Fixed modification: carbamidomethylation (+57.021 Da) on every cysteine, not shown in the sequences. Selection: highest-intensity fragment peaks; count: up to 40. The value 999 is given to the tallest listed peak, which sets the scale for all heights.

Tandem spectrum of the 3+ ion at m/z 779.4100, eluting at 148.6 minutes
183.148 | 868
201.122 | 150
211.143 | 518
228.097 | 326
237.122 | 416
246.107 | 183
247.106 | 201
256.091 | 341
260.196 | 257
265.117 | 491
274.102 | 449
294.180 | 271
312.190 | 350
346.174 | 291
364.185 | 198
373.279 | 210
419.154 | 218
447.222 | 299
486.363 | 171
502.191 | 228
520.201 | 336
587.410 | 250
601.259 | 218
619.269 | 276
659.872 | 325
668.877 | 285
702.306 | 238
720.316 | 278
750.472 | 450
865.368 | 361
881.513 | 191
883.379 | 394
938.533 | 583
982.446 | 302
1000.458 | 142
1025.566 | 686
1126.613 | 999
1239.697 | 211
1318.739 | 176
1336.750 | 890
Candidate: DGTYTVTYVPLTSGMYTLLLK
Est. probability: 0.99
Lower-ranked matches: nothing close
PTMs: none | Formula: C108H170N22O33S | Mass error: +2.6 ppm | Matched intensity: 88% | Cleavages seen: 12 of 20 | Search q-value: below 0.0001 | Protein match: Filamin B (FLNB, A0A671XMJ7) | Protein positions: 1195-1215 | Protein's organism: Sparus aurata | Residues whose order the peaks leave open: D1-T3, Y4-V9, L20-K21
Marked peaks:
260.196 y2 +LK
373.279 y3 +L
486.363 y4 +L
587.410 y5 +T
750.472 y6 +Y
881.513 y7 +M
938.533 y8 +G
1025.566 y9 +S
1126.613 y10 +T
1239.697 y11 +L
1336.750 y12 +P
668.877 y12^2
274.102 b3 +DGT
1000.458 b9
1318.739 y12-18
659.872 y12-18^2
256.091 b3-18
419.154 b4-18
520.201 b5-18
619.269 b6-18
720.316 b7-18
883.379 b8-18
982.446 b9-18
246.107 a3
183.148 internal PL-28
201.122 internal TV
211.143 internal PL
237.122 internal TY-28
247.106 internal TY-18
265.117 internal TY
294.180 internal PLT-18
312.190 internal PLT
346.174 internal YTV-18
364.185 internal YTV

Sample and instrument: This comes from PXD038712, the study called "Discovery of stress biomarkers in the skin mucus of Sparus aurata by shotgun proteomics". The sample was prepared from Sparus aurata. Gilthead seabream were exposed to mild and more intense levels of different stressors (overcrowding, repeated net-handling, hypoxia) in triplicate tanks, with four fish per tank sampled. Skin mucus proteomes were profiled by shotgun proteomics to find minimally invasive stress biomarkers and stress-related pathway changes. Sample details: material: skin mucus; treatment: hypoxia. Cleaved with trypsin. MS used: Q Exactive.